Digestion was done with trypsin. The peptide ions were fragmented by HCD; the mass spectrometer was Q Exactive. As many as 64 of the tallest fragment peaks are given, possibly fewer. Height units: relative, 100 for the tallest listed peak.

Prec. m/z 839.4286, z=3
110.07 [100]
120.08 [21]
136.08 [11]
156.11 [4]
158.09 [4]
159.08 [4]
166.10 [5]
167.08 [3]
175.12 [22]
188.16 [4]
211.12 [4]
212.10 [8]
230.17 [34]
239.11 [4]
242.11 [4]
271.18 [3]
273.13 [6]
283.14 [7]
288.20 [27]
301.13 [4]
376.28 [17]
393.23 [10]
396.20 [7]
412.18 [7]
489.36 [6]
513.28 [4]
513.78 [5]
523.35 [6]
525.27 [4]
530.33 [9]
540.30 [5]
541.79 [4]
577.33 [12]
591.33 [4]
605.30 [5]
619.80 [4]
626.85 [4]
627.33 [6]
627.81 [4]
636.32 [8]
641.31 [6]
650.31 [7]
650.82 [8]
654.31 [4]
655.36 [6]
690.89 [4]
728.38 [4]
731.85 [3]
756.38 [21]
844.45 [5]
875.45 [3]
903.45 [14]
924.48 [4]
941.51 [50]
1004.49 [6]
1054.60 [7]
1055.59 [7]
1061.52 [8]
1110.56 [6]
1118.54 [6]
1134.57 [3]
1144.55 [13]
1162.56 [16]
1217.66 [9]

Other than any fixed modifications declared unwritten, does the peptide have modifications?
Yes. The peptide carries the following: a TMT 6/10/11-plex tag on the N-terminus.

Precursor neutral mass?
With 1.00728 as the proton mass, (m/z − 1.00728) × 3 = 2515.264 Da.

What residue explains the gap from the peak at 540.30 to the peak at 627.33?
Taking the difference yields 87.03, in agreement with serine (S), residue mass 87.03.

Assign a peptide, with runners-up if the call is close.
(tmt)-YFSEFTGTHYIPNAELEIR [very high, 99%]

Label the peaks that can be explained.
110.07 → imm H
120.08 → imm F
136.08 → imm Y
158.09 → y1-NH3
159.08 → int. TG
175.12 → y1
211.12 → int. TH-CO
212.10 → int. PN
230.17 → intact tag
239.11 → int. TH
271.18 → y2-NH3
273.13 → int. HY-CO
283.14 → int. PNA
288.20 → y2
301.13 → int. HY
393.23 → b1
412.18 → int. PNAE
525.27 → int. PNAEL
530.33 → y4
540.30 → b2
627.33 → b3
641.31 → b9-H2O^2+
650.31 → b9^2+
650.82 → b9^2+ isotope
654.31 → int. PNAELE
728.38 → y12^2+
731.85 → b10^2+
756.38 → b4
844.45 → y7
875.45 → a5
903.45 → b5
924.48 → y8-NH3
941.51 → y8
1004.49 → b6
1054.60 → y9
1061.52 → b7
1134.57 → a8
1144.55 → b8-H2O
1162.56 → b8
1217.66 → y10

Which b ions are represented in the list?
b1, b2, b3, b4, b5, b6, b7, b8, b9 and b10.

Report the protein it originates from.
F-box only protein 21 (Fbxo21, Q8VDH1), residues 585 to 603.